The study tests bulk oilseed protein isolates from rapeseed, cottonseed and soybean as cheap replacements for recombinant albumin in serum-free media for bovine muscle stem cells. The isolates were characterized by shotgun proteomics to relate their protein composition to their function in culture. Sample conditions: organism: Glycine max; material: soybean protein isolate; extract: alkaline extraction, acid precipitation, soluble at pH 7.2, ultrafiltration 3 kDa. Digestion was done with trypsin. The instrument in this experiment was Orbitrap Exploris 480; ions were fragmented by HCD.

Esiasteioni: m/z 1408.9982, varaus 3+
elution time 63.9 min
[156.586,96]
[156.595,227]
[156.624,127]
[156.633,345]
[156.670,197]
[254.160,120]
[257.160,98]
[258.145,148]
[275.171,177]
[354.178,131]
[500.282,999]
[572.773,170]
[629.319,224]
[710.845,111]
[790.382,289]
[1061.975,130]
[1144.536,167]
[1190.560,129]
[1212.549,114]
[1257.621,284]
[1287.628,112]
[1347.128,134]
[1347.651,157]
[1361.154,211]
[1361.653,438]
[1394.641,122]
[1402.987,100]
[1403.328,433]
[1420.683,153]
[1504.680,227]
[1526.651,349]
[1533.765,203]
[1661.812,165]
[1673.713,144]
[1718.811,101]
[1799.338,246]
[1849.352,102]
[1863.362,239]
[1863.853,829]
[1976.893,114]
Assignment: RPSYTNAPQEIYIQQGSGIFGMIFPGC[Carbamidomethyl]PSTFEEPQQK with a sodium ion in place of a proton (+21.982 Da); the site is not settled (weak, 40%) or anything else (weak, 60%)
Annotation: 275.171 = y2; 500.282 = y4; 629.319 = y5; 1212.549 = y10; 1526.651 = y13; 1673.713 = y14; 254.160 = b2; 790.382 = b7; 1144.536 = b10; 572.773 = b10(2+); 1257.621 = b11; 1420.683 = b12; 710.845 = b12(2+); 1533.765 = b13; 1661.812 = b14; 1863.362 = b33(2+); 257.160 = y2-18; 258.145 = y2-17; 1394.641 = y25-17(2+); 1402.987 = p-18(3+); 1403.328 = p-17(3+); 354.178 = internal-PQQ; 1863.853 = b33(2+) iso1